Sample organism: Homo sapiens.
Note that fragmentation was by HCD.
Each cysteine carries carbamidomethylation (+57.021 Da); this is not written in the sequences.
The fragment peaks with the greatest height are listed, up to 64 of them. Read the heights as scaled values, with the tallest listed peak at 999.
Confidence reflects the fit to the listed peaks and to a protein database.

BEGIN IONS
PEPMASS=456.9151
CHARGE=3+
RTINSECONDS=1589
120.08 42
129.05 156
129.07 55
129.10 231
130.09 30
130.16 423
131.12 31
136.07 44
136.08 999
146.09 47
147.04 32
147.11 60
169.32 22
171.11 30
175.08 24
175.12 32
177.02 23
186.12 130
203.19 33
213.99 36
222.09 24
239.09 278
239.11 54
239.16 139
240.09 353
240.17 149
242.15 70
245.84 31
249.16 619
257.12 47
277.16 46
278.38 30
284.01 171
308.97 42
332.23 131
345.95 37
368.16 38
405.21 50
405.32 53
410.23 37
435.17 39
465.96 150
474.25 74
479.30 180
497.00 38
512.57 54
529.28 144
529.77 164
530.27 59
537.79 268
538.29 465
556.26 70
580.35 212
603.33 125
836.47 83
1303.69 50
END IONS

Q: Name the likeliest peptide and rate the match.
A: YLQQQQTFGKK
Estimated confidence: almost certain, 99%

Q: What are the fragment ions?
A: immonium F (120.08), y_1-H2O (129.10), y_1-NH3 (130.09), immonium Y (136.08), y_1 (147.11), int. GK (186.12), int. LQ (242.15), a_2 (249.16), int. QQ (257.12), b_2 (277.16), y_3 (332.23), b_3 (405.21), y_8-NH3++ (474.25), y_4 (479.30), y_9-H2O++ (537.79), y_9-NH3++ (538.29), y_5 (580.35), y_10++ (603.33), y_7 (836.47)

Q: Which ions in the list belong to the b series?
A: b2 and b3.

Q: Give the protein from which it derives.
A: Docking protein 2 (DOK2, O60496), residues 12 to 22.